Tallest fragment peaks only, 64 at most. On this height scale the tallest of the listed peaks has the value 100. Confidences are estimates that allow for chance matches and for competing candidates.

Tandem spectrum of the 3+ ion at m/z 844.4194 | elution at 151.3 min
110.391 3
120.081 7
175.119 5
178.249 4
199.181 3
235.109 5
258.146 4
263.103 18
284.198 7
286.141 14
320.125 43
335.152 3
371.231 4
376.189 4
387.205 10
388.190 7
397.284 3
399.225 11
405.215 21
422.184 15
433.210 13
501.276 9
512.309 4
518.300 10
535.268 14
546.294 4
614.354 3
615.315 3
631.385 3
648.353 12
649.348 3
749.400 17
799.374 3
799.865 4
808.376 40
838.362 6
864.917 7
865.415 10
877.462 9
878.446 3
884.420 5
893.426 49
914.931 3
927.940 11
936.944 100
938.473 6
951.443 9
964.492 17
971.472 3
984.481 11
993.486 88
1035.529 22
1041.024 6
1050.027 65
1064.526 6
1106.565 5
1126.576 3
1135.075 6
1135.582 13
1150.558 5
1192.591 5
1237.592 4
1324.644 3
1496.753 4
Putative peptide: unidentified
Precursor neutral mass: 2530.236 Da

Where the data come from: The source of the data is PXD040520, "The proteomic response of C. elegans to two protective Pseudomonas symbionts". The origin of the sample is Caenorhabditis elegans. Sample details: material: whole body; genotype: wild type; treatment: Pseudomonas lurida MYb11; time: 12 h post L4 (young adult); medium: peptone-free medium plates. Digestion enzyme: trypsin. Instrument: Orbitrap Fusion Lumos; fragmentation: HCD.